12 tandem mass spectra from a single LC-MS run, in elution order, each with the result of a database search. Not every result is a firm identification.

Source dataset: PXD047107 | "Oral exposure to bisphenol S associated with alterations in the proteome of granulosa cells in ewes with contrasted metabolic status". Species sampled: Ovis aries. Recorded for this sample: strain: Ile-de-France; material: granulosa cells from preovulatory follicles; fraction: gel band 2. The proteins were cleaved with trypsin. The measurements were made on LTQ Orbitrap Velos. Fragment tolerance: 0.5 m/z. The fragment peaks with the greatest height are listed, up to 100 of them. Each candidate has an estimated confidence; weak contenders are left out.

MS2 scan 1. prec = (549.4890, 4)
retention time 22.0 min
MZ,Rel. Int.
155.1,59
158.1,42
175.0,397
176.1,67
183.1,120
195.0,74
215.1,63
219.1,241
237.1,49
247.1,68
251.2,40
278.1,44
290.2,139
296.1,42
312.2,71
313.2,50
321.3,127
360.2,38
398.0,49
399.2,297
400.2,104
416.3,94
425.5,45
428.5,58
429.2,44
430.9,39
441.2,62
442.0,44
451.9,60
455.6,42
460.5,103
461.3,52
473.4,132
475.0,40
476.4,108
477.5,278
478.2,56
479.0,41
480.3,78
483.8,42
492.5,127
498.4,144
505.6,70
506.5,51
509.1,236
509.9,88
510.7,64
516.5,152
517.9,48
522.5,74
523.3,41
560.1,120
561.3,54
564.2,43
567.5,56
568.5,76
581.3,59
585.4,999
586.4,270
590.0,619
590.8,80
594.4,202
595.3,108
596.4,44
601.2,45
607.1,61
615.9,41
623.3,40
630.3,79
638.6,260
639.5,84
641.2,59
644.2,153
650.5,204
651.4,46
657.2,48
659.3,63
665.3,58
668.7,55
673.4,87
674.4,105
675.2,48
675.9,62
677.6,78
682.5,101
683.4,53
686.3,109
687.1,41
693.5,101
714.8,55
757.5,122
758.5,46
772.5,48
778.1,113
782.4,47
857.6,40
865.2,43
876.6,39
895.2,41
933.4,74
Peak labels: [(175.0, "y1 +R"), (312.2, "y2 +H"), (399.2, "y3 +S"), (498.4, "y4 +V"), (585.4, "y5 +S"), (757.5, "y7 +GD"), (590.0, "y11++"), (778.1, "y15++"), (650.5, "y18+++ +LE(ca)N"), (247.1, "b2 +M(ox)V"), (360.2, "b3 +L"), (219.1, "a2"), (400.2, "y3 iso1"), (586.4, "y5 iso1"), (758.5, "y7 iso1")]
First choice: M(ox)VLENFGGDGHARGDSVSHR with a calcium ion in place of two protons (+37.947 Da) (unlocalised) [highly likely]

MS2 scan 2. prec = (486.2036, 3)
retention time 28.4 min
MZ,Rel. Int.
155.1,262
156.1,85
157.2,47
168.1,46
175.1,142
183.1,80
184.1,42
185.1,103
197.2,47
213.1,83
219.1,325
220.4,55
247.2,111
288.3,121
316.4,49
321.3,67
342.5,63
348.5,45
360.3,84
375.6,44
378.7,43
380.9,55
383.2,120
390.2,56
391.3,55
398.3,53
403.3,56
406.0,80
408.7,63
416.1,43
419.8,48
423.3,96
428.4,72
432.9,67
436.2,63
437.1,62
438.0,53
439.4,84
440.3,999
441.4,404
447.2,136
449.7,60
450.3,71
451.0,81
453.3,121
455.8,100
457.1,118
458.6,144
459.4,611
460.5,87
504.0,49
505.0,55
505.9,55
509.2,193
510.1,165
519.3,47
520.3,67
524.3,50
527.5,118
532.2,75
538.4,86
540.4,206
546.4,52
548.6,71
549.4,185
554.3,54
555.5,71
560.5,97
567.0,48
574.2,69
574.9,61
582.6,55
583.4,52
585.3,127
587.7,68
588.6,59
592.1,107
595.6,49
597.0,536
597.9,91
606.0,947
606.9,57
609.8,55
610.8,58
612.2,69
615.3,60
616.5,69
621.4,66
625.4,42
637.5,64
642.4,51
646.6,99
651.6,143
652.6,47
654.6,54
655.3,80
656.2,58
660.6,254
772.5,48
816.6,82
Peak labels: [(175.1, "y1 +R"), (383.2, "y3 +HA"), (440.3, "y4 +G"), (612.2, "y6 +GD"), (816.6, "y8 +FG"), (549.4, "y10++ +E(ca)N"), (606.0, "y11++ +L"), (247.2, "b2 +M(ox)V"), (360.3, "b3 +L"), (219.1, "a2"), (423.3, "b7++ or y4-NH3"), (509.2, "b9++ or b4-H2O"), (441.4, "y4 iso1")]
First choice: M(ox)VLENFGGDGHAR + a calcium ion in place of two protons (+37.947 Da) (site open) [highly likely]

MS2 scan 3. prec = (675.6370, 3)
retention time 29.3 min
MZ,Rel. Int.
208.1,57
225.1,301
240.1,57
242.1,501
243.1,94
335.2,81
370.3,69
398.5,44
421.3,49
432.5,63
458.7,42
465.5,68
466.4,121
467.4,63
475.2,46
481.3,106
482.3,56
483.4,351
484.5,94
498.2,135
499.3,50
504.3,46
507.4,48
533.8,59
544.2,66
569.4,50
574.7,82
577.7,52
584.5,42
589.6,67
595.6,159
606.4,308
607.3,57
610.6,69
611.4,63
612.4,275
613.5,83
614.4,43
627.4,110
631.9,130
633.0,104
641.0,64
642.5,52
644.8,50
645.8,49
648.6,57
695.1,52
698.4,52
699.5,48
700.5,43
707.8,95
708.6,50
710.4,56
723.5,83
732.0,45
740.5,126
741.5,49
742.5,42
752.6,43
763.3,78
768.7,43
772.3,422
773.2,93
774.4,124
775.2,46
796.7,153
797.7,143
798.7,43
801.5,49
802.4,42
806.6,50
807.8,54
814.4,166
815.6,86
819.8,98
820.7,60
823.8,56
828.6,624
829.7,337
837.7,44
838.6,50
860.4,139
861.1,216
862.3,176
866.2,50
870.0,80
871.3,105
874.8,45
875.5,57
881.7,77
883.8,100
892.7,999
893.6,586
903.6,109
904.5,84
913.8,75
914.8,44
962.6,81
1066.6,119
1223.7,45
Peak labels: no ion series assigned
First choice: not identified

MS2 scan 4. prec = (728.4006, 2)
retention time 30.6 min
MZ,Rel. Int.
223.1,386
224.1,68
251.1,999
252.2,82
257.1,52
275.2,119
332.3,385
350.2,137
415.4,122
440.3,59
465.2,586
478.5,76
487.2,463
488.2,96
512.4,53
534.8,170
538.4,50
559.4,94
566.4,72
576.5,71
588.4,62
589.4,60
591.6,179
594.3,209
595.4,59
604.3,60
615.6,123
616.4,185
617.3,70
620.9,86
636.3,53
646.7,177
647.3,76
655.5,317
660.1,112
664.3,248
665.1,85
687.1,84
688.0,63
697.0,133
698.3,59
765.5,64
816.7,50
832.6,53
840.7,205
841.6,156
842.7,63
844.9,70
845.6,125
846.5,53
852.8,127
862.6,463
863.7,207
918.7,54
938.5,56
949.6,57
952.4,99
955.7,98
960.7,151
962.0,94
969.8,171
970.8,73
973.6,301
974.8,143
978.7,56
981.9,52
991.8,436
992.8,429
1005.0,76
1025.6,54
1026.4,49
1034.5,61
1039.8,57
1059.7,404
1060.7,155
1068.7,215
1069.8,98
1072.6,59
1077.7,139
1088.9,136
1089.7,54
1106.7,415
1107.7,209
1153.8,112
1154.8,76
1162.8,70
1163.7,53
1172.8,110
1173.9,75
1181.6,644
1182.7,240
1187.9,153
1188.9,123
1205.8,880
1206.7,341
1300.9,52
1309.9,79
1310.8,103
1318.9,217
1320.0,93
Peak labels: [(275.2, "y2 +KK"), (615.6, "y5 +NLI"), (840.7, "y7 +PQ"), (991.8, "y8 +E(na)"), (1106.7, "y9 +D"), (1205.8, "y10 +V"), (1318.9, "y11 +L"), (660.1, "y11++"), (251.1, "b2 +HL"), (350.2, "b3 +V"), (465.2, "b4 +D"), (616.4, "b5 +E(na)"), (955.7, "b8 +PQN"), (1068.7, "b9 +L"), (1181.6, "b10 +I"), (591.6, "b10++"), (1309.9, "b11 +K"), (655.5, "b11++"), (1300.9, "y11-H2O"), (332.3, "b3-H2O"), (938.5, "b8-NH3"), (223.1, "a2"), (588.4, "a5"), (617.3, "b5 iso1"), (1069.8, "b9 iso1"), (1107.7, "y9 iso1"), (1182.7, "b10 iso1"), (1206.7, "y10 iso1"), (1320.0, "y11 iso1")]
First choice: HLVDEPQNLIKK + a sodium ion in place of a proton (+21.982 Da) (site open) [highly likely]

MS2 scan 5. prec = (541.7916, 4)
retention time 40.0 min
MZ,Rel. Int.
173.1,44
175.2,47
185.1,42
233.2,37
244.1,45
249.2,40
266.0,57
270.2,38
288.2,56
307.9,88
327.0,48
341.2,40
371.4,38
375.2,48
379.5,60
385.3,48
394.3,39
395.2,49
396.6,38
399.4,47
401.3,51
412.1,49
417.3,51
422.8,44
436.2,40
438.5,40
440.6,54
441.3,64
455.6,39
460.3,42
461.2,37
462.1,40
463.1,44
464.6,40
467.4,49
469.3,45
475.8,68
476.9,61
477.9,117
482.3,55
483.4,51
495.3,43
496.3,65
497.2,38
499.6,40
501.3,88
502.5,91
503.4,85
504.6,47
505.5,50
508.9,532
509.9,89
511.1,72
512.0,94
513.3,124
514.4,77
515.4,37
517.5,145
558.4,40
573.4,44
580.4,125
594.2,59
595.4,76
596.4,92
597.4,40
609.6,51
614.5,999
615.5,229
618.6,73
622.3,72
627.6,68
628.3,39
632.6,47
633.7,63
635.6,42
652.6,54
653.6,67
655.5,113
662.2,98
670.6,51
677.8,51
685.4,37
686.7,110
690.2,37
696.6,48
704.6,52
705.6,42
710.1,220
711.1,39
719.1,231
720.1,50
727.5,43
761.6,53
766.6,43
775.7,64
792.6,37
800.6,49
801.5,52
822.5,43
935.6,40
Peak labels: [(175.2, "y1 +R"), (288.2, "y2 +L"), (517.5, "y4 +TK"), (614.5, "y5 +P"), (307.9, "y5++"), (727.5, "y6 +I"), (655.5, "b5"), (792.6, "b6 +H"), (512.0, "b8++ +ET"), (662.2, "b11++ +VN(deam)S"), (513.3, "y9-H2O++"), (596.4, "y5-H2O or y15+++"), (615.5, "y5 iso1")]
First choice: HQLYIHETVN(deam)SNIPTKLR [more likely than not]; HQLYIHETVNSN(deam)IPTKLR [less likely]

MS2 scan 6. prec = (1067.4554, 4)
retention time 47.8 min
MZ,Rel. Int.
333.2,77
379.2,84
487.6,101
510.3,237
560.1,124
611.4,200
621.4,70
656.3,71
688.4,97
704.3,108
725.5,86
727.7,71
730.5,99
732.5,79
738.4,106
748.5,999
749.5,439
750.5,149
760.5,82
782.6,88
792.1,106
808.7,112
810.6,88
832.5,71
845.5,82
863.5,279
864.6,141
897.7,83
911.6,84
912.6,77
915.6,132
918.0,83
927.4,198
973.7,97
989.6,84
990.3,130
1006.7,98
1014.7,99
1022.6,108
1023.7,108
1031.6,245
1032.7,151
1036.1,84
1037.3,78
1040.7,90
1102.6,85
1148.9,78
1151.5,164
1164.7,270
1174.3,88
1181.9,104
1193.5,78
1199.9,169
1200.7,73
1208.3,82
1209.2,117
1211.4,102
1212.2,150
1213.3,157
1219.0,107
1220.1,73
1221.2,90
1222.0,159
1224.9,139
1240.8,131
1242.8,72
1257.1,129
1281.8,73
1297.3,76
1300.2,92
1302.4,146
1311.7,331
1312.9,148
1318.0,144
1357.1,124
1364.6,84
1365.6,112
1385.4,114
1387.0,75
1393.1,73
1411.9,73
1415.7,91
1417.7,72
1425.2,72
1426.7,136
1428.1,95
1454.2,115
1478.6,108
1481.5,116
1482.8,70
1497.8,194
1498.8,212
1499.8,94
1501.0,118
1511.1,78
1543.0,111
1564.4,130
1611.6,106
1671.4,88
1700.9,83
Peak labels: [(510.3, "y4"), (611.4, "y5 +T"), (748.5, "y6 +H"), (863.5, "y7 +D"), (1164.7, "y9 +DW"), (1311.7, "y10 +F"), (1426.7, "y11 +D"), (1497.8, "y12 +A"), (915.6, "y15++ +C(cam)GD"), (1102.6, "y19++"), (911.6, "b9"), (1242.8, "b12 +ETT"), (730.5, "y6-H2O"), (1031.6, "y8-H2O"), (1482.8, "b14-NH3"), (1023.7, "b19-H2O++"), (749.5, "y6 iso1"), (864.6, "y7 iso1"), (1312.9, "y10 iso1"), (1498.8, "y12 iso1")]
First choice: TVTNAEGHTETTKEVVKSEDGSDC(cam)GDADFDWDHTFSTR, carrying a sodium ion in place of a proton (+21.982 Da) at an undetermined site [highly likely]

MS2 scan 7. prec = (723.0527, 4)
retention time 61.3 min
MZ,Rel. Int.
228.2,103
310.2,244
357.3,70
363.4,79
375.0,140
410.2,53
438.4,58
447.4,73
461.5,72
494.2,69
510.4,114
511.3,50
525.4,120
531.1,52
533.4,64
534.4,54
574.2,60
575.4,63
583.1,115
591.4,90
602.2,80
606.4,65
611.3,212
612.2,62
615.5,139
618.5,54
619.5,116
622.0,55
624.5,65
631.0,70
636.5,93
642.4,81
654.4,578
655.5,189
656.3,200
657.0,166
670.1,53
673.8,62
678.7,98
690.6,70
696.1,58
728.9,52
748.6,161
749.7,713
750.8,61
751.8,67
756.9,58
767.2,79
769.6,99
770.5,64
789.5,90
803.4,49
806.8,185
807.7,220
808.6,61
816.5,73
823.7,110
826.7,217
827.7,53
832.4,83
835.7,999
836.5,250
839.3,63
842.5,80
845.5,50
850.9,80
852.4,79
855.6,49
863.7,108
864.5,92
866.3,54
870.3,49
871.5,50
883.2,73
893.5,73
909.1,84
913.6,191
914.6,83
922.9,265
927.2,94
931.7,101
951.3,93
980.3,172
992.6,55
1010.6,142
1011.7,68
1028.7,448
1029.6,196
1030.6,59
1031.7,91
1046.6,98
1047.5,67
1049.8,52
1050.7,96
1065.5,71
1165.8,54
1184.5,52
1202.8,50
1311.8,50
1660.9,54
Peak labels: [(363.4, "y3 +STR"), (510.4, "y4 +F"), (611.3, "y5 +T"), (748.6, "y6 +H"), (375.0, "y6++"), (583.1, "y9++ +DWD"), (1311.8, "y10 +F"), (656.3, "y10++"), (749.7, "y12++ +AD"), (806.8, "y13++ +D"), (835.7, "y14++ +G"), (922.9, "y15++ +C(pam)"), (615.5, "y15+++"), (980.3, "y16++ +D"), (931.7, "b9"), (1046.6, "b10 +D"), (845.5, "y7-H2O"), (310.2, "b3-H2O"), (438.4, "b4-H2O"), (654.4, "b6-H2O"), (769.6, "b7-H2O"), (1028.7, "b10-H2O"), (525.4, "b5-H2O or y8++"), (863.7, "b16++ or y7"), (913.6, "b9-H2O or y15-H2O++"), (511.3, "y4 iso1"), (612.2, "y5 iso1"), (655.5, "b6-H2O iso1"), (770.5, "b7-H2O iso1"), (1029.6, "b10-H2O iso1"), (1047.5, "b10 iso1")]
First choice: EVVKSEDGSDC(pam)GDADFDWDHTFSTR [more likely than not]

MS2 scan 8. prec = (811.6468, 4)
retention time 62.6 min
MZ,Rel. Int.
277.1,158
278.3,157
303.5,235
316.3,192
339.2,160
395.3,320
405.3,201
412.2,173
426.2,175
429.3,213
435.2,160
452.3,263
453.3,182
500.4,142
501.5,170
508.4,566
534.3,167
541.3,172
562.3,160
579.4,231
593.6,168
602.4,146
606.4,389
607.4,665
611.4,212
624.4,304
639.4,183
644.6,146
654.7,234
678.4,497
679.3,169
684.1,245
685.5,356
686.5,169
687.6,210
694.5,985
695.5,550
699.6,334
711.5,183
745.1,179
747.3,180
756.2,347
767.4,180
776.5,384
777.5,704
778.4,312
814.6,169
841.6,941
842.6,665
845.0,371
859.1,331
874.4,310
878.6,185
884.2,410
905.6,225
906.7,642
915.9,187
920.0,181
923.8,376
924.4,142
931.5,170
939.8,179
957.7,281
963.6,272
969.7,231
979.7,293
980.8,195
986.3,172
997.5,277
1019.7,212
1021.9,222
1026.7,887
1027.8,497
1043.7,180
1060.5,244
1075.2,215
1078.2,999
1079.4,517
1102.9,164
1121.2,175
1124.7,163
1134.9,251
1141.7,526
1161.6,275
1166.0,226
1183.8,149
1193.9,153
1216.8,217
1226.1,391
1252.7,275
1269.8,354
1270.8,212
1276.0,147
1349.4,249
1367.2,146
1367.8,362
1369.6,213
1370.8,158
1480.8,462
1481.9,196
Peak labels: [(395.3, "y3 +FTK"), (508.4, "y4 +L"), (607.4, "y5 +V"), (694.5, "y6 +S"), (841.6, "y7 +F"), (969.7, "y8 +Q"), (1026.7, "y9 +G"), (1141.7, "y10 +D"), (1269.8, "y11 +Q"), (699.6, "y12++ +K"), (1075.2, "y18++"), (1226.1, "y21++ +EGD"), (624.4, "b5"), (1124.7, "y10-NH3"), (606.4, "b5-H2O"), (678.4, "b6-NH3"), (776.5, "b7-H2O"), (777.5, "b7-NH3"), (874.4, "y15++ or y23+++"), (1252.7, "y11-NH3 or b11-NH3"), (679.3, "b6-NH3 iso1"), (695.5, "y6 iso1"), (778.4, "b7-NH3 iso1"), (1027.8, "y9 iso1"), (1270.8, "y11 iso1")]
First choice: QQTEHAVEGDC(pam)DIHVLKQDGQFSVLFTK [more likely than not]

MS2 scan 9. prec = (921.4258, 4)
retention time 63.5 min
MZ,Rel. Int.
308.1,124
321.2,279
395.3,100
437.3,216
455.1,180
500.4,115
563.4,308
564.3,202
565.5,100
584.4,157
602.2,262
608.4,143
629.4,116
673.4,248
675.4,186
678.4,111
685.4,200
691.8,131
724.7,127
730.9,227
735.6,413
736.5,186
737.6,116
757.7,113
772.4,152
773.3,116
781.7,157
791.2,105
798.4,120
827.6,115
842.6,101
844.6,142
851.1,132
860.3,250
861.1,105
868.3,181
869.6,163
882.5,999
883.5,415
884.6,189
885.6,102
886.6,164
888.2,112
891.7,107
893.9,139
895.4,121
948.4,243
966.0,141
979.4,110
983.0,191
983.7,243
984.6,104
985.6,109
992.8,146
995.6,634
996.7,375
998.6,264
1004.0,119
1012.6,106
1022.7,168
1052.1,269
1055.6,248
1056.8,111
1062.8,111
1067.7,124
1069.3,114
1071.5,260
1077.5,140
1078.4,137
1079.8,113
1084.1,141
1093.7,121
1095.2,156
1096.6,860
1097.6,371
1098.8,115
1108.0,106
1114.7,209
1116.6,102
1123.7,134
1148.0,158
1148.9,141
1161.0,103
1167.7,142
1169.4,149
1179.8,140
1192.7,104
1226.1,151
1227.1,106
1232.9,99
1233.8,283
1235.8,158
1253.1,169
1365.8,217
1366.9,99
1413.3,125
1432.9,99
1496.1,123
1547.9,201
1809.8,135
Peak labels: [(321.2, "y2 +C(pam)K"), (563.4, "y4 +EL"), (678.4, "y5 +D"), (735.6, "y6 +G"), (882.5, "y7 +F"), (995.6, "y8 +L"), (1096.6, "y9 +T"), (1233.8, "y10 +H"), (781.7, "y13++ +KSL"), (983.0, "y17++"), (1095.2, "y19++ +SH"), (1432.9, "y25++"), (1365.8, "b12"), (860.3, "b15++ +ESH"), (895.4, "b16++ +A"), (1004.0, "b18++ +GC(cam)"), (1169.4, "b21++ +DKS"), (673.4, "b6-H2O"), (736.5, "y6 iso1"), (883.5, "y7 iso1"), (996.7, "y8 iso1"), (1097.6, "y9 iso1"), (1366.9, "b12 iso1")]
First choice: ELTEFAKTC(cam)VADESHAGC(cam)DKSLHTLFGDELC(pam)K [more likely than not]

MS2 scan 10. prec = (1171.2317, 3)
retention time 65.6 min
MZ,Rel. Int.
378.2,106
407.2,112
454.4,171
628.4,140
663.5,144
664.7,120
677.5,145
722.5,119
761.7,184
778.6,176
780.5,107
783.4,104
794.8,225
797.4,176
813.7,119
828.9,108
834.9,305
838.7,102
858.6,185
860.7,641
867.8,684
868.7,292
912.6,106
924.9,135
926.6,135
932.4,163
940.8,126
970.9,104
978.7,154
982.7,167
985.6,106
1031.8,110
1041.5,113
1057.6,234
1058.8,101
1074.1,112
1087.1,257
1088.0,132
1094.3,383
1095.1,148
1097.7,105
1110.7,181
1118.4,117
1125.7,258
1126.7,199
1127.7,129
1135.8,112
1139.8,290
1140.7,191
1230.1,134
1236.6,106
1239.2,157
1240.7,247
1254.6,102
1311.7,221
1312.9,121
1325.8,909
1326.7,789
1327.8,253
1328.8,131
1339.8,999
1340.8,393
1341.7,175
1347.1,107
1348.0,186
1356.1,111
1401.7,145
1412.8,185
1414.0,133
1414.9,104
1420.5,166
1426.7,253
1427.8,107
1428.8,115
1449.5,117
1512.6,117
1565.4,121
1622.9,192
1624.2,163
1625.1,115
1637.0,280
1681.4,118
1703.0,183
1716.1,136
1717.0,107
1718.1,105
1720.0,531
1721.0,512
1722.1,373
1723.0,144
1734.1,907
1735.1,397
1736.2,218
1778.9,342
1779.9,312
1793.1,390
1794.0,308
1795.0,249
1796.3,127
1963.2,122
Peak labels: no ion series assigned
First choice: no peptide assigned

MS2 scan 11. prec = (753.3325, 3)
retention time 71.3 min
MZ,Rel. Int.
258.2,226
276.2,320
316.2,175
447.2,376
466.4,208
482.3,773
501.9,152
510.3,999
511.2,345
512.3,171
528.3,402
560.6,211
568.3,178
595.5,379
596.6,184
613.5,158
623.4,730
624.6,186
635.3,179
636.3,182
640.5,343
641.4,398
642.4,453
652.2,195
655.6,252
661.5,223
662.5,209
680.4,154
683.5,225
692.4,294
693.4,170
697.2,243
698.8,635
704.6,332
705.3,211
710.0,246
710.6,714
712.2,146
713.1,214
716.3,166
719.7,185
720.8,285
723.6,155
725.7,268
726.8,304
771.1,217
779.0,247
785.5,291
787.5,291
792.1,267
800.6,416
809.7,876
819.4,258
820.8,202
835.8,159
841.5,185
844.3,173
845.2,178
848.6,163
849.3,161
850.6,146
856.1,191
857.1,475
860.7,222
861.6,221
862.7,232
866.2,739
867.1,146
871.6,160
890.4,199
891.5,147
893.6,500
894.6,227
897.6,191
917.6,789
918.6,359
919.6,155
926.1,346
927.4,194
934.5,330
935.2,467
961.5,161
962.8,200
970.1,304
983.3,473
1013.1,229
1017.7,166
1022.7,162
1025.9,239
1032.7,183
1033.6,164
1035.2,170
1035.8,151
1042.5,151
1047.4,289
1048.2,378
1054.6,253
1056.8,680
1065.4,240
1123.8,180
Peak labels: no ion series assigned
First choice: no confident match

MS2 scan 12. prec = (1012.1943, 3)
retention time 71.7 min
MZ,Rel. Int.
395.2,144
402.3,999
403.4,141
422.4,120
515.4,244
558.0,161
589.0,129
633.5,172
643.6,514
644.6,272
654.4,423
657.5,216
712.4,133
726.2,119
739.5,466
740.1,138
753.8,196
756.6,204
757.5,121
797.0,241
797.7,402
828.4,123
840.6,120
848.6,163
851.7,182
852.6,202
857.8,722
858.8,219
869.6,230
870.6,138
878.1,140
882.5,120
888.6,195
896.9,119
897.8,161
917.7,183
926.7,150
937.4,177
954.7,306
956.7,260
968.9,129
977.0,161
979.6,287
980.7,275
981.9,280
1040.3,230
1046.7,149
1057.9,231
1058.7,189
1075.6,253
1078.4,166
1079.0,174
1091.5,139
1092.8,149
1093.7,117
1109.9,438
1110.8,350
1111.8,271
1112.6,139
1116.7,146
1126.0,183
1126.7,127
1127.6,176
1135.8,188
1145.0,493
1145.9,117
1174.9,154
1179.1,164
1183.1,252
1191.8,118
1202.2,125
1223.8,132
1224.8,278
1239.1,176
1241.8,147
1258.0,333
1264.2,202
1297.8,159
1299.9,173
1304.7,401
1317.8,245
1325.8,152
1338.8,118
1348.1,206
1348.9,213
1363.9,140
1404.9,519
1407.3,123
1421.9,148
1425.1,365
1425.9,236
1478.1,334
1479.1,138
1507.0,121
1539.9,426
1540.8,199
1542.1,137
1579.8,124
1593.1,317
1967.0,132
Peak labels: [(402.3, "y4"), (515.4, "y5 +I"), (643.6, "y6 +K"), (756.6, "y7 +I"), (857.8, "y8 +T"), (956.7, "y9 +V"), (1057.9, "y10 +T"), (1145.0, "y11 +S"), (1258.0, "y12 +L"), (1478.1, "y14 +GY"), (739.5, "y14++"), (1593.1, "y15 +N(deam)"), (797.0, "y15++"), (897.8, "y17++ +SN"), (954.7, "y18++ +N"), (1126.0, "y21++ +TQL"), (1348.1, "y25++"), (1127.6, "b10"), (1241.8, "b11 +N"), (1040.3, "b19++"), (654.4, "b6-NH3"), (869.6, "b8-NH3"), (1109.9, "b10-H2O"), (1223.8, "b11-H2O"), (1224.8, "b11-NH3"), (1539.9, "b14-H2O"), (403.4, "y4 iso1"), (644.6, "y6 iso1"), (757.5, "y7 iso1"), (858.8, "y8 iso1"), (870.6, "b8-NH3 iso1"), (1110.8, "b10-H2O iso1"), (1145.9, "y11 iso1"), (1479.1, "y14 iso1"), (1540.8, "b14-H2O iso1")]
First choice: QVLSNENTQLNSNN(deam)GYLSTVTIKIPASK [highly likely]
Modifications: deamidation on N14
Molecular formula: C130H216N36O47
Bond coverage: 15 of 27
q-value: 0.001
Stretches of unproven order: Q1-L3, S4-N7, T8-L10, S12-N13, G15-Y16, P25-K28